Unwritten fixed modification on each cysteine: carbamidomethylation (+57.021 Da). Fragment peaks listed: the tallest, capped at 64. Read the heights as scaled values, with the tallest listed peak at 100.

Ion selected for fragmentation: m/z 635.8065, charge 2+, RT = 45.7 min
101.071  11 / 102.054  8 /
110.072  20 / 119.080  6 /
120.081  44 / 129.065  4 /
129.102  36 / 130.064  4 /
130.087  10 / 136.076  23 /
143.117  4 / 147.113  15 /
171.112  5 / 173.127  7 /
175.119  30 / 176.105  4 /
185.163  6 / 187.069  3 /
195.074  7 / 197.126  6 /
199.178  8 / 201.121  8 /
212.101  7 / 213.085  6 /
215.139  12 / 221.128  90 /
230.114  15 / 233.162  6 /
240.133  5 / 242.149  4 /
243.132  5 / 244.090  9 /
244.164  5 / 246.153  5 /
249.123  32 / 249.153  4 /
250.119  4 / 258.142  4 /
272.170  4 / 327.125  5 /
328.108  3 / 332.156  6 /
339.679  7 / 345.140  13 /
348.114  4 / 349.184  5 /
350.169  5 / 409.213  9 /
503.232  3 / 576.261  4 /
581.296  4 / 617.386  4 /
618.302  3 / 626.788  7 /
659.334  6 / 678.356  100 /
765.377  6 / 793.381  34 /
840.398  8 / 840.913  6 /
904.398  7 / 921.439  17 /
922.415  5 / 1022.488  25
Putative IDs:
* TFTQDPTAYAR 99%
Modified residues: none; Elemental formula: C56H83N15O19; Theoretical neutral mass: 1269.5990 Da; Intensity explained: 64%; Bonds covered: 8 of 10; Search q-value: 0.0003; From protein: Exocyst complex component 3-like protein 4 (Exoc3l4, Q6DIA2); Location: 169-179; Organism: Mus musculus; Order taken from the database: T1-F2, T7-A8
Fragment assignments: 101.07 Imm-Q; 120.08 Imm-F; 136.08 Imm-Y; 175.12 y1+; 212.10 internal TQ-H2O; 213.09 internal DP; 221.13 a2+; 230.11 internal TQ; 244.09 internal QD; 246.15 y2+; 249.12 b2+; 332.16 b3-H2O+; 339.68 y6++; 345.14 internal TQD; 350.17 b3+; 409.21 y3+; 503.23 y9-NH3++; 581.30 y5+; 678.36 y6+; 793.38 y7+; 904.40 y8-NH3+; 921.44 y8+; 1022.49 y9+

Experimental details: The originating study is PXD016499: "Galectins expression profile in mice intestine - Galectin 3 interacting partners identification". Organism of origin: Mus musculus. Recorded for this sample: strain: C57BL/6; material: jejunum enterocytes. The protease here was trypsin. Precursors were fragmented using HCD.